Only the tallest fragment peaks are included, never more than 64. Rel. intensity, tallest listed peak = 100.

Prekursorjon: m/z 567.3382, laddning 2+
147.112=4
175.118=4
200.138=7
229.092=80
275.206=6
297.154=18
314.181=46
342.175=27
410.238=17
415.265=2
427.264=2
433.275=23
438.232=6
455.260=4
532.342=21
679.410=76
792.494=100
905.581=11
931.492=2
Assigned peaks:
147.112	y1
229.092	b3
275.206	y2
314.181	a4
342.175	b4
415.265	y4-H2O
427.264	a5
433.275	y4
438.232	b5-NH3
455.260	b5
532.342	y5
679.410	y6
792.494	y7
905.581	y8
Leading candidate: GGNILFVGTKK (firm)
Chemical formula: C52H88N14O14
Monoisotopic mass: 1132.6604 Da
Matched intensity: 90%
Bond coverage: 7 of 10
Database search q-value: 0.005

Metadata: Shotgun palaeoproteomics of ancient human dental calculus from Mongol-era elite individuals in permafrost burials was used to detect dietary proteins, especially milk proteins from yak, horse, cattle and sheep/goat. Calculus from 11 adult individuals was analysed, one run per individual, with no experimental groups. Experimental condition: organism: Homo sapiens; material: dental calculus (archaeological); extract: SP3 protein extraction, trypsin digest. Proteolysis: trypsin.